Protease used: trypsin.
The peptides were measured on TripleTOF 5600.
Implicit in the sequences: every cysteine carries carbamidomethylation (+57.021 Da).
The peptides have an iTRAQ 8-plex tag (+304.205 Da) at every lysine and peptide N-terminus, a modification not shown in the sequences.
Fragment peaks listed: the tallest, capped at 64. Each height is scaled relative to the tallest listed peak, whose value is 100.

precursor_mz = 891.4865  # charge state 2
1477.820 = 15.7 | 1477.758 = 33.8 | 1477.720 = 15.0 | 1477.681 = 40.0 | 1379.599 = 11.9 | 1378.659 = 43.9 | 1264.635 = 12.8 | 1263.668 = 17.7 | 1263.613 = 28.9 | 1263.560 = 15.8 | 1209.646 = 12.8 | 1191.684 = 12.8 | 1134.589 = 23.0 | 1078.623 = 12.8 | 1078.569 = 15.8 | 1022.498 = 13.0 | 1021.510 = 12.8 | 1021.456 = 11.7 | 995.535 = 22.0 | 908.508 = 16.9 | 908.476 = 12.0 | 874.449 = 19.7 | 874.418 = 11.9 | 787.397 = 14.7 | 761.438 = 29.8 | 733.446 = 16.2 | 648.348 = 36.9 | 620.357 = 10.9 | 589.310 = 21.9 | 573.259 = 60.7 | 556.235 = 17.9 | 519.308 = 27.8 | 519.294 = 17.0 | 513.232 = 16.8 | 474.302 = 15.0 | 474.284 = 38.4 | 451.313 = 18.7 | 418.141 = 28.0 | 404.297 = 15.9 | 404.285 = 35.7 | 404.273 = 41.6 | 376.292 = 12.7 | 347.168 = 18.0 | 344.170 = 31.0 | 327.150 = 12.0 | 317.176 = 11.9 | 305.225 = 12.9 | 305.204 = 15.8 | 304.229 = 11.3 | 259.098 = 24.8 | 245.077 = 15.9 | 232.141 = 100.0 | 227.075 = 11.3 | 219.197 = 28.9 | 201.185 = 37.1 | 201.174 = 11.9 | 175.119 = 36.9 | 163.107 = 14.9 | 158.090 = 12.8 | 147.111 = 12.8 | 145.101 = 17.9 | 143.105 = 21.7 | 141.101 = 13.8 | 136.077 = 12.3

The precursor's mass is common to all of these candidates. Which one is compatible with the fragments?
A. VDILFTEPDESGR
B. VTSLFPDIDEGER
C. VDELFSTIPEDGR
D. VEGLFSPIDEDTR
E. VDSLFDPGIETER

The peptide is VDELFSTIPEDGR (C).

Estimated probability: 0.99
Fragment matches:
| m/z | ion |
|---|---|
| 232.14 | y2 |
| 573.26 | y5 |
| 1378.66 | y12 |
| 175.12 | y1 |
| 648.35 | b3 |
| 404.29 | b1 |
| 761.44 | b4 |
| 1263.61 | y11 |
| 519.31 | b2 |
| 1134.59 | y10 |
| 995.54 | b6 |
| 347.17 | y3 |
| 556.24 | y5-NH3 |
| 908.51 | b5 |
| 733.45 | a4 |
| 245.08 | DE internal |
| 1078.57 | b7-H2O |
| 787.40 | y7 |
| 158.09 | y1-NH3 |
| 1021.51 | y9 |
| 1209.65 | b8 |
| 376.29 | a1 |
| 874.42 | y8 |
| 620.36 | a3 |